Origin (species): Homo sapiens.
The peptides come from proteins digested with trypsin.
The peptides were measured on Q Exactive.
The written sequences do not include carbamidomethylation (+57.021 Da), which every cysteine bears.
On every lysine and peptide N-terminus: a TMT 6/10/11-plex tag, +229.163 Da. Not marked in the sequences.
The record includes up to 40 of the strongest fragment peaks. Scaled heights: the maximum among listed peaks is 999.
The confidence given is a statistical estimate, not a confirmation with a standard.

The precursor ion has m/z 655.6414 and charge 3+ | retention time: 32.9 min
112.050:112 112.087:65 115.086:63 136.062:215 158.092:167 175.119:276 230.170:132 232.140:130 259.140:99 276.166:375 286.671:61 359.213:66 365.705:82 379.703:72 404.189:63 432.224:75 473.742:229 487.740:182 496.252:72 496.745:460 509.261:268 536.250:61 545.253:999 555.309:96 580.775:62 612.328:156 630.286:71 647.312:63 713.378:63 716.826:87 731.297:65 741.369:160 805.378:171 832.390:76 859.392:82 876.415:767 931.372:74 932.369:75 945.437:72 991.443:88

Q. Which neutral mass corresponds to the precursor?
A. Take the m/z, subtract 1.00728, multiply what remains by 3, and you get 1963.902 Da.

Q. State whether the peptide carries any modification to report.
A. Yes, it has deamidation on N8.

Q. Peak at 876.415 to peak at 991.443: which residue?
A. Peak-to-peak difference 115.028; matches asparagine (N) with deamidation, residue mass 115.027.

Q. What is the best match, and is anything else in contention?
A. EGRGESEN[Deamidated]AGTNQETR (firm)

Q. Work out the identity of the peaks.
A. 545.253 is b8++, 876.415 is y8, 276.166 is y2, 175.119 is y1, 487.740 is b7++, 805.378 is y7, 158.092 is y1-NH3, 741.369 is b5-NH3, 612.328 is b4-NH3, 230.170 is cleaved tag, 259.140 is y2-NH3, 555.309 is b3-NH3, 991.443 is y9, 716.826 is b12++, 859.392 is y8-NH3, 379.703 is b5++, 630.286 is y5-NH3, 359.213 is b1, 112.087 is imm(R-NH3), 647.312 is y5, 580.775 is b9++, 286.671 is b3++, 536.250 is b8-H2O++

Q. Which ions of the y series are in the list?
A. y1, y2, y5, y7, y8 and y9.

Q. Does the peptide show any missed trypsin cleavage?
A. 1 (after R3).

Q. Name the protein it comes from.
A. Serine/arginine-rich splicing factor 4 (SRSF4, Q08170), residues 426 to 441.

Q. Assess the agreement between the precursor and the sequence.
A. By calculation the m/z is 655.6418, which means an error of -0.5 ppm.